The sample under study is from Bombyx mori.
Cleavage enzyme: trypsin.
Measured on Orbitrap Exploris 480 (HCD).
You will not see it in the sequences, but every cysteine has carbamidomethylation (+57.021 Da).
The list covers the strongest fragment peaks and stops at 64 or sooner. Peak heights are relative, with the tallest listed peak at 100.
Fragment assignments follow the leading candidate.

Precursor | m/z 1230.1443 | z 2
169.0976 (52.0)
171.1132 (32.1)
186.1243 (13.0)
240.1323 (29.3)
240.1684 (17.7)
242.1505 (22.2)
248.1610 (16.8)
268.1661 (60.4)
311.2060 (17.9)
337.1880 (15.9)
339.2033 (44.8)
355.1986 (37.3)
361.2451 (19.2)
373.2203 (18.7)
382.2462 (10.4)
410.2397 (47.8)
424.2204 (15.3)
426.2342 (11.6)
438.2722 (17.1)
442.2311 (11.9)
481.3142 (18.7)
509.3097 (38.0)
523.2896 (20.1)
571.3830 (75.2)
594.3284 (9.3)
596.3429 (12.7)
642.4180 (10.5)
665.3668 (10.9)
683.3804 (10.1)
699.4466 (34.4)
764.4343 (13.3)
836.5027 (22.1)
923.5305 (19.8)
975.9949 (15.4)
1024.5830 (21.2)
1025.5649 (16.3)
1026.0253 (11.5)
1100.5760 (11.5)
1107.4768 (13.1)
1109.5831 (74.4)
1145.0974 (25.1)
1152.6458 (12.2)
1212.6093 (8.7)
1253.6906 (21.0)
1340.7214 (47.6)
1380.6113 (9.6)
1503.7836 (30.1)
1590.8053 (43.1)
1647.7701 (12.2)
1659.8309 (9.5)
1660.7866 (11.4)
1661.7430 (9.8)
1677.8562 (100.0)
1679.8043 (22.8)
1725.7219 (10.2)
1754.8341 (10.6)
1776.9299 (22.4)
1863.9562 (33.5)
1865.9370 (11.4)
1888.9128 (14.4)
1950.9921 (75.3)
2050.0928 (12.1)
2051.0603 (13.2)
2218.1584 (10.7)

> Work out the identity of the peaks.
[(248.1610, "y2"), (361.2451, "y3"), (571.3830, "y5"), (642.4180, "y6"), (699.4466, "y7"), (836.5027, "y8"), (923.5305, "y9"), (1024.5830, "y10"), (1152.6458, "y11"), (1253.6906, "y12"), (1340.7214, "y13"), (1503.7836, "y14"), (1590.8053, "y15"), (1677.8562, "y16"), (1776.9299, "y17"), (1863.9562, "y18"), (1950.9921, "y19"), (975.9949, "y19++"), (2218.1584, "y22"), (1109.5831, "y22++"), (1145.0974, "y23++"), (171.1132, "b2"), (242.1505, "b3"), (339.2033, "b4"), (410.2397, "b5"), (509.3097, "b6"), (596.3429, "b7"), (683.3804, "b8"), (1888.9128, "b20"), (1659.8309, "y16-H2O"), (1100.5760, "y22-H2O++"), (665.3668, "b8-H2O"), (764.4343, "b9-H2O"), (382.2462, "a5"), (481.3142, "a6"), (169.0976, "int(AP)"), (268.1661, "int(VAP)"), (355.1986, "int(PAVS)"), (442.2311, "int(PAVSS)")]

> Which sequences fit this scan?
AVAPAVSSVSSYSTQTSHGAPLLTK [almost certain]

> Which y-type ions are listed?
y2, y3, y5, y6, y7, y8, y9, y10, y11, y12, y13, y14, y15, y16, y17, y18, y19, y22 and y23.

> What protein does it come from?
Hard cuticular protein 2 (100302613, C6G5I5), residues 112 to 136; it is shared, with other genes numbering 1.

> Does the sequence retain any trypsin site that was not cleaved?
No site was missed.